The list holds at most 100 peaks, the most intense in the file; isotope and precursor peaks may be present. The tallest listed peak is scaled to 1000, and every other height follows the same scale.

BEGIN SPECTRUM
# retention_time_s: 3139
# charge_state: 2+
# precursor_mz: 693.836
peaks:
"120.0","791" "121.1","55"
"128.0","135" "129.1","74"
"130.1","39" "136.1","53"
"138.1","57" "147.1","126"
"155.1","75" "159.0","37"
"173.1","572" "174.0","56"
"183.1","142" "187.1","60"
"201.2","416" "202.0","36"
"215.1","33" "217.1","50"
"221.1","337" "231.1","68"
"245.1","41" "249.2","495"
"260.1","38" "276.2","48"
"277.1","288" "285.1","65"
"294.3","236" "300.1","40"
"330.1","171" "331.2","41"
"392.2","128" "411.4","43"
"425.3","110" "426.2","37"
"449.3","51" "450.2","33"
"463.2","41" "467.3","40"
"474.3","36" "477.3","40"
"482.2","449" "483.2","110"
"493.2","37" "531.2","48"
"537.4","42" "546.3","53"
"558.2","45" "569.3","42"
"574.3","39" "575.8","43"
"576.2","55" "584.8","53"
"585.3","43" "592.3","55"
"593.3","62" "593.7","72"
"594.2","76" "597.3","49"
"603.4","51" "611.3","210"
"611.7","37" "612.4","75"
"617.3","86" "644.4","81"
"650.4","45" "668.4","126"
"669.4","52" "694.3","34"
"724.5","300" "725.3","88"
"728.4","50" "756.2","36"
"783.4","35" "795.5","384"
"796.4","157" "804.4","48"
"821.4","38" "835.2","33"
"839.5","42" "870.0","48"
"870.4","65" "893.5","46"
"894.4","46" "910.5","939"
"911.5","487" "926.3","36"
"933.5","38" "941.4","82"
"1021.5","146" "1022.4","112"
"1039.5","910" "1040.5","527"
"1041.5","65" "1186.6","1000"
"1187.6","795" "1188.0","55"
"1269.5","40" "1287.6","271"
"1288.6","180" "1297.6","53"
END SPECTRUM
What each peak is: 147.1 is y1 +K; 294.3 is y2 +F; 425.3 is y3 +M; 482.2 is y4 +G; 611.3 is y5 +E; 724.5 is y6 +L; 795.5 is y7 +A; 910.5 is y8 +D; 1039.5 is y9 +E; 1186.6 is y10 +F; 1287.6 is y11 +T; 644.4 is y11^2; 201.2 is b2 +VT; 477.3 is b4 +FE; 592.3 is b5 +D; 593.3 is y5-18; 893.5 is y8-17; 1021.5 is y9-18; 183.1 is b2-18; 330.1 is b3-18; 574.3 is b5-18; 173.1 is a2; 449.3 is a4; 120.0 is imm(F); 426.2 is y3+i; 483.2 is y4+i; 725.3 is y6+i; 796.4 is y7+i; 911.5 is y8+i; 1022.4 is y9-18+i; 1040.5 is y9+i; 1187.6 is y10+i; 1288.6 is y11+i
Interpretation: VTFEDALEGMFK
Est. probability: 99%
PTMs: none
Calculated monoisotopic mass: 1385.6537 Da
Matched intensity: 69%
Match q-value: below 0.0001
Protein: Transcription factor E (tfe, A9A625)
Position in protein: 125-136
Protein's organism: Nitrosopumilus maritimus
Precursor neutral mass: 1385.657 Da

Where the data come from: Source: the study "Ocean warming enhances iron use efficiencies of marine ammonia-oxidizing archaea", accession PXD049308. Taxon: Nitrosopumilus maritimus SCM1. The study asks how growth temperature and iron availability interact to shape iron requirements and iron use efficiency in the marine ammonia-oxidizing archaeon Nitrosopumilus maritimus SCM1. Cultures were grown at 23, 27 and 32 °C under low-iron (250 nM) and high-iron (1.25 µM) conditions, and whole-cell proteomes were compared. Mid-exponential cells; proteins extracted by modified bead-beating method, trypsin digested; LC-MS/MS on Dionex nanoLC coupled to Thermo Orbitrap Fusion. Sample details: strain: SCM1; material: whole cells; medium: trace metal clean medium with 1 mM ammonia. The peptides come from proteins digested with trypsin. Instrument used: Orbitrap Fusion. Expect fragment mass errors of up to 0.5 m/z.